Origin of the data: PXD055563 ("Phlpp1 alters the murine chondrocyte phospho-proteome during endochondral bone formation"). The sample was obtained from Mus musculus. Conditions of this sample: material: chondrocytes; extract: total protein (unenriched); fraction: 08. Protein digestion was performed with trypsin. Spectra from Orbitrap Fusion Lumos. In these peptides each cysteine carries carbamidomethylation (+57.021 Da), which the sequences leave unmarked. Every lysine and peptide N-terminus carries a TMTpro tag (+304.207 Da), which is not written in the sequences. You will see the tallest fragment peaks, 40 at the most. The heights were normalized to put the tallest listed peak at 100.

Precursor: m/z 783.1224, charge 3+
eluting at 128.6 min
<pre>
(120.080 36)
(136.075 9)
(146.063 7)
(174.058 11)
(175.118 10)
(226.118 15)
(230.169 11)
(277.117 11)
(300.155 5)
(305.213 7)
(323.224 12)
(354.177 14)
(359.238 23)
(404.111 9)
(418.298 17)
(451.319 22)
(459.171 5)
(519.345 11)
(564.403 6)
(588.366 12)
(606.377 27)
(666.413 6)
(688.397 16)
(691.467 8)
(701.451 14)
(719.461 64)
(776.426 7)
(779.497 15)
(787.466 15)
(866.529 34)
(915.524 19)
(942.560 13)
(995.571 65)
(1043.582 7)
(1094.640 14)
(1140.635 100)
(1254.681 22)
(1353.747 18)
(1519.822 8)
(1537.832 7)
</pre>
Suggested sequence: LTSLFEVLPQQVTIDAIR
Estimated confidence: 0.99
Modified residues: only the fixed ones; Molecular formula: C101[13C]7H180N24[15N]2O31; Observed mass: 2346.345 Da; Stretches of unproven order: T13-D15, A16-I17
Annotated peaks: [(120.080, "immonium F"), (175.118, "y1"), (226.118, "internal PQ"), (277.117, "internal FE"), (300.155, "internal IDA"), (305.213, "tag ion"), (354.177, "internal PQQ"), (359.238, "y3"), (418.298, "b1"), (519.345, "b2"), (588.366, "b3-H2O"), (606.377, "b3"), (688.397, "y6"), (691.467, "a4"), (701.451, "b4-H2O"), (719.461, "b4"), (787.466, "y7"), (866.529, "b5"), (915.524, "y8"), (995.571, "b6"), (1043.582, "y9"), (1094.640, "b7"), (1140.635, "y10")]